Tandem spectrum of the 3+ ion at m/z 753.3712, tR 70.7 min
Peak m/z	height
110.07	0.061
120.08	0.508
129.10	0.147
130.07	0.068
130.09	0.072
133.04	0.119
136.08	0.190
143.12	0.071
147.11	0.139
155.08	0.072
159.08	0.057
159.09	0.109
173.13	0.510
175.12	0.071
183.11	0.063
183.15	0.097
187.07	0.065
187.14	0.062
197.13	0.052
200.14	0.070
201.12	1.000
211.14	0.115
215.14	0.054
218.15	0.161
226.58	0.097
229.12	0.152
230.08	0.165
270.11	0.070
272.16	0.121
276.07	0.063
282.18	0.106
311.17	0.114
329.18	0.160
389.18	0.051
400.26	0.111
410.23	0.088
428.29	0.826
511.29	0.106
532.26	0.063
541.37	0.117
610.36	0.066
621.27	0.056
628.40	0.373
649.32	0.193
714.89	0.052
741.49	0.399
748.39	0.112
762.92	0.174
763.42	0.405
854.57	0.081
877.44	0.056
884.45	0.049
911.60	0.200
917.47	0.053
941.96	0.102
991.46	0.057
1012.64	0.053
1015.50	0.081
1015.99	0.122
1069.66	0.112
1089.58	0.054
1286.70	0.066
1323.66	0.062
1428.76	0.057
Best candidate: DLFDETTLYDKQWQAAWK
Confidence: 0.85
Other possibilities: DLFDETTLYDKQWQAWAK [0.05]
The order of two neighbouring residues is in doubt.
Molecular formula: C105H148N24O32; Bond coverage: 6 of 17; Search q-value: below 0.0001; Observed mass: 2257.092 Da; Residues the ladder does not order: D1-L2, E5-L8, Y9-K11, Q12-W17
Labelled peaks for the first candidate:
120.08,immonium F
129.10,y1-H2O+
130.09,y1-NH3+
136.08,immonium Y
147.11,y1+
159.09,immonium W
201.12,a2+
229.12,b2+
884.45,y14++
917.47,y7+
941.96,y15++
1015.50,y16++
1015.99,y16++ isotope
1323.66,y10+
Probable co-eluting peptide: SLAGVTVC(cam)DAGC(cam)GTGLLSIPLAK, charge 3, m/z 754.07; its peaks: y2+ 218.15, b3+ 272.16, b4+ 329.18, y4+ 428.29, y6+ 628.40, y7+ 741.49, y8+ 854.57, y9+ 911.60, y10+ 1012.64

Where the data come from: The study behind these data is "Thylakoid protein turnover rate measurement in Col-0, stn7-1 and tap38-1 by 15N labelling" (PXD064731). The sample was taken from Arabidopsis thaliana. The study asks how state transitions affect thylakoid protein turnover in Arabidopsis. In vivo 15N labelling was used to measure turnover rates in wild type Col-0 and in stn7-1 and tap38-1 knockout mutants, which are locked in State I and State II respectively. Only two wild-type runs, at labelling time points T0 and T1, are present here. Sample details: strain: Col-0; genotype: wild type; treatment: 15N metabolic labelling. Proteolysis: trypsin. The spectra come from Orbitrap Exploris 240, and fragmentation was by HCD.